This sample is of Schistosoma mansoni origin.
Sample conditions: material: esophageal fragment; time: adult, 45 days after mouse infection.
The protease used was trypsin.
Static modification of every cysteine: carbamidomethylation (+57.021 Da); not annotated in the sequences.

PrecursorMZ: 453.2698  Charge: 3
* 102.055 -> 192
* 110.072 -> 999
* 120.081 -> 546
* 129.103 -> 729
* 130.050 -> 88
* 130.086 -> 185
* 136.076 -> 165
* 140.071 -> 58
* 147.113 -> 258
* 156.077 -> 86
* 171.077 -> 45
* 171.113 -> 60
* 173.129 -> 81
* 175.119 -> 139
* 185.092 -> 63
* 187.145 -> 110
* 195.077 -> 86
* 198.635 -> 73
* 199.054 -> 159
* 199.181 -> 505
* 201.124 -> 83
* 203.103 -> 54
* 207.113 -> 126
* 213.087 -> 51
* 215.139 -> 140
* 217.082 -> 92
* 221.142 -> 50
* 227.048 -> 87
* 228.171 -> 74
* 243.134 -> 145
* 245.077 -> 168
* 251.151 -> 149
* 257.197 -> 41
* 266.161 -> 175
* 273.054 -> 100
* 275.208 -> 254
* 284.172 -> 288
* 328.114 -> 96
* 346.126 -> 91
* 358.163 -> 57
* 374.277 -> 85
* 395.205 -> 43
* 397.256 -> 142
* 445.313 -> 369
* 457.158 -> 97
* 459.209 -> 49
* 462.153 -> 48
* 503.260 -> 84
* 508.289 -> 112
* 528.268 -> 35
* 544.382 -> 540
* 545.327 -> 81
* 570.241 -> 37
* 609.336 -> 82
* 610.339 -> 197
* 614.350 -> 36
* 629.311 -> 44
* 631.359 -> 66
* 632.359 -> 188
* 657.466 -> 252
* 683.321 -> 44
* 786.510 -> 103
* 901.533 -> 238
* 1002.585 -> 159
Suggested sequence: LLETDEIVAVKK
Confidence: very high
Other candidates: none
Modified residues: none | Elemental formula: C61H108N14O20 | Mass error: +0.8 ppm | Explained intensity: 43% | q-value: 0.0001 | Measured neutral mass: 1356.788 Da | Order not shown by the fragments: L1-E3
Annotated peaks:
* 102.055 -> 192 = Imm-E
* 110.072 -> 999 = none
* 120.081 -> 546 = none
* 129.103 -> 729 = y1-H2O
* 130.050 -> 88 = none
* 130.086 -> 185 = y1-NH3
* 136.076 -> 165 = none
* 140.071 -> 58 = none
* 147.113 -> 258 = y1
* 156.077 -> 86 = none
* 171.077 -> 45 = none
* 171.113 -> 60 = none
* 173.129 -> 81 = none
* 175.119 -> 139 = none
* 185.092 -> 63 = none
* 187.145 -> 110 = none
* 195.077 -> 86 = none
* 198.635 -> 73 = none
* 199.054 -> 159 = none
* 199.181 -> 505 = a2
* 201.124 -> 83 = none
* 203.103 -> 54 = none
* 207.113 -> 126 = none
* 213.087 -> 51 = none
* 215.139 -> 140 = none
* 217.082 -> 92 = none
* 221.142 -> 50 = none
* 227.048 -> 87 = none
* 228.171 -> 74 = none
* 243.134 -> 145 = none
* 245.077 -> 168 = none
* 251.151 -> 149 = none
* 257.197 -> 41 = y2-H2O
* 266.161 -> 175 = none
* 273.054 -> 100 = none
* 275.208 -> 254 = y2
* 284.172 -> 288 = none
* 328.114 -> 96 = int ETD-H2O
* 346.126 -> 91 = int ETD
* 358.163 -> 57 = int DEI
* 374.277 -> 85 = y3
* 395.205 -> 43 = none
* 397.256 -> 142 = none
* 445.313 -> 369 = y4
* 457.158 -> 97 = none
* 459.209 -> 49 = int LETD
* 462.153 -> 48 = none
* 503.260 -> 84 = none
* 508.289 -> 112 = none
* 528.268 -> 35 = none
* 544.382 -> 540 = y5
* 545.327 -> 81 = none
* 570.241 -> 37 = none
* 609.336 -> 82 = none
* 610.339 -> 197 = none
* 614.350 -> 36 = y11-NH3²⁺
* 629.311 -> 44 = none
* 631.359 -> 66 = none
* 632.359 -> 188 = none
* 657.466 -> 252 = y6
* 683.321 -> 44 = b6-H2O
* 786.510 -> 103 = y7
* 901.533 -> 238 = y8
* 1002.585 -> 159 = y9